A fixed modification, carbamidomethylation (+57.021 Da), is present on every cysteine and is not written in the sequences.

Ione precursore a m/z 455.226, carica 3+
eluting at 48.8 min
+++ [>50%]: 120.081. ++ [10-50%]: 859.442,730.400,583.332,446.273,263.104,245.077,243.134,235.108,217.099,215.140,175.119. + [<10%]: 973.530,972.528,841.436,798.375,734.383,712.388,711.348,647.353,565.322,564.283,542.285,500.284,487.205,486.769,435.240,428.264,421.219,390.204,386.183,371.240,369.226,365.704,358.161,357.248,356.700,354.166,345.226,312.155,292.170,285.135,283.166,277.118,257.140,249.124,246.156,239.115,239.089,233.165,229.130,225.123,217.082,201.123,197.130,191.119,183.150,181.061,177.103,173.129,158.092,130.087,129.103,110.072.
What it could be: {"FDELEFHTVAR": 0.99}
Modified residues: none
Molecular formula: C62H90N16O19
Calculated monoisotopic mass: 1362.6568 Da
Explained intensity: 77%
Backbone bonds with an ion: 9 of 10
Protein match: Ferredoxin-fold anticodon-binding domain-containing protein 1 (FDXACB1, Q9BRP7)
Location: 550-560
Protein's organism: Homo sapiens
Order not fixed by the main ion series: F1-D2
Peak assignments: imm H at 110.072 | imm F at 120.081 | y1-NH3 at 158.092 | int TV-CO at 173.129 | y1 at 175.119 | int TV at 201.123 | int EL-CO at 215.140 | int DE-CO at 217.082 | int EL-H2O at 225.123 | y2-NH3 at 229.130 | a2 at 235.108 | int HT at 239.115 | int EL at 243.134 | int DE at 245.077 | y2 at 246.156 | int EF-CO at 249.124 | int FH-CO at 257.140 | b2 at 263.104 | int EF at 277.118 | y5-H2O 2+ at 283.166 | int FH at 285.135 | y5 2+ at 292.170 | y3 at 345.226 | y6-H2O 2+ at 356.700 | int DEL at 358.161 | y6 2+ at 365.704 | int FHT at 386.183 | int LEF at 390.204 | y7-H2O 2+ at 421.219 | y4-H2O at 428.264 | y4 at 446.273 | y8 2+ at 486.769 | int DELE at 487.205 | y9-H2O 2+ at 542.285 | y5-H2O at 565.322 | y5 at 583.332 | y6-H2O at 712.388 | y6 at 730.400 | y7-H2O at 841.436 | y7 at 859.442 | y8 at 972.528 | y8 isotope at 973.530

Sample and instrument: The specimen is from Homo sapiens. The technique used to fragment the peptides was HCD.